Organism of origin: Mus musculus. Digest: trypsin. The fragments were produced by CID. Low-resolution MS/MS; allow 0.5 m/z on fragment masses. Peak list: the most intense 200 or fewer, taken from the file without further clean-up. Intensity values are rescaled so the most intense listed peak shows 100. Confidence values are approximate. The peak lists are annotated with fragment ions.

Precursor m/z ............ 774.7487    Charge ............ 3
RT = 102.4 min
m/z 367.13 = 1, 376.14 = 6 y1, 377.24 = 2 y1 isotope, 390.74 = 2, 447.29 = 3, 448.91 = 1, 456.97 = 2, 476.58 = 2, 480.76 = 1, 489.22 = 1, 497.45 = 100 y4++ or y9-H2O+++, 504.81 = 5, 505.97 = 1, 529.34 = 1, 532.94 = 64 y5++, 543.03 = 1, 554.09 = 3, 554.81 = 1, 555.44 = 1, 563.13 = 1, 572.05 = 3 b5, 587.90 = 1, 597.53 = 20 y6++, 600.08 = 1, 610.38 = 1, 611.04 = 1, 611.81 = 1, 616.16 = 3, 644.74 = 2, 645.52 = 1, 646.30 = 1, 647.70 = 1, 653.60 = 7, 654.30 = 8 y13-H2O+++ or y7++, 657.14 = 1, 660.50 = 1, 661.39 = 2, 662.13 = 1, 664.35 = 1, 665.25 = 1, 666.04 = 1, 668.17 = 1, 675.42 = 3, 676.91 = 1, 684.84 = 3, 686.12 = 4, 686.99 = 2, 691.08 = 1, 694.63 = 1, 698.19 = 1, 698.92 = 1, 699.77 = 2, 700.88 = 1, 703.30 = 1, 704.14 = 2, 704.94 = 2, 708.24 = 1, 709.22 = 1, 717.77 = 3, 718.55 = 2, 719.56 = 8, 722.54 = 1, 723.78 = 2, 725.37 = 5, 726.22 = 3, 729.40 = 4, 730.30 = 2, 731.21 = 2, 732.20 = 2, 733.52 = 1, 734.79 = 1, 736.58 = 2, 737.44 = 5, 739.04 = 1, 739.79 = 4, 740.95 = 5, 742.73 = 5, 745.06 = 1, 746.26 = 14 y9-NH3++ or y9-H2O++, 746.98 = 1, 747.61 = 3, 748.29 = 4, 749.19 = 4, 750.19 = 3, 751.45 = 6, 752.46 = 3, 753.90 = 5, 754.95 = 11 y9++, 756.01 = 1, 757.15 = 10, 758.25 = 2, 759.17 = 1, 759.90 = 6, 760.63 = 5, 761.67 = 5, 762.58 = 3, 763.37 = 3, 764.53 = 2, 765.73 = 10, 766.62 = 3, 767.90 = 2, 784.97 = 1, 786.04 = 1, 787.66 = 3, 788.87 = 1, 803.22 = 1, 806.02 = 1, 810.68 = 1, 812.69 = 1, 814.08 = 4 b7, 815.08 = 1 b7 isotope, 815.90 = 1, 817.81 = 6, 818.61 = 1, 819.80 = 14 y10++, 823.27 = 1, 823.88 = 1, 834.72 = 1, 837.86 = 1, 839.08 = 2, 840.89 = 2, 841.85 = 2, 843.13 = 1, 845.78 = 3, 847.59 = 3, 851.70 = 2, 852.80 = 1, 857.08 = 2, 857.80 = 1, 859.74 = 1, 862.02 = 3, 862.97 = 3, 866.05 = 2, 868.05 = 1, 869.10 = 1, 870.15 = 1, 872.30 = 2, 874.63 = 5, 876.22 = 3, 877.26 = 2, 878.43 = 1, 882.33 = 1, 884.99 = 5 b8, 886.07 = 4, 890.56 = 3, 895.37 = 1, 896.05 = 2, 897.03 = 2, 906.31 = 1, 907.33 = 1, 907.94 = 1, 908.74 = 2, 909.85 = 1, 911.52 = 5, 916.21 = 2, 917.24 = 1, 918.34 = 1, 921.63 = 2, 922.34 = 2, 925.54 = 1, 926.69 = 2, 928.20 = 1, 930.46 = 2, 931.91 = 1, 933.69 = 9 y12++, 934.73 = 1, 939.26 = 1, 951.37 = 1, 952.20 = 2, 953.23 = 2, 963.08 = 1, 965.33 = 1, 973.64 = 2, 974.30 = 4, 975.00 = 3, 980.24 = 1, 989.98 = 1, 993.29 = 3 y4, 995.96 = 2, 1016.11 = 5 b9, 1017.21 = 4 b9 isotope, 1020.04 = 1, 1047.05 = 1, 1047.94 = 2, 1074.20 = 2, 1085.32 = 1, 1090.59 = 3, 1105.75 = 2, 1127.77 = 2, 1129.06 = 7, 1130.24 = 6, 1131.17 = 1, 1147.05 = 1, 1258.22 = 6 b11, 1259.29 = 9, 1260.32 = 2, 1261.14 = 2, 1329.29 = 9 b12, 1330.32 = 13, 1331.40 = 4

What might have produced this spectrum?
[+42.0106]-ADDIDIEAMLEAPYK[+229.1629]K[+229.1629] (99%)

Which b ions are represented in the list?
b5, b7, b8, b9, b11 and b12.

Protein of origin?
RNA-binding protein 39 (Rbm39, Q8VH51), residues 2 to 17.

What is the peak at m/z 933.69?
The identity of the m/z 933.69 peak is y12++: the last 12 residues (DIEAMLEAPYKK), charge 2+.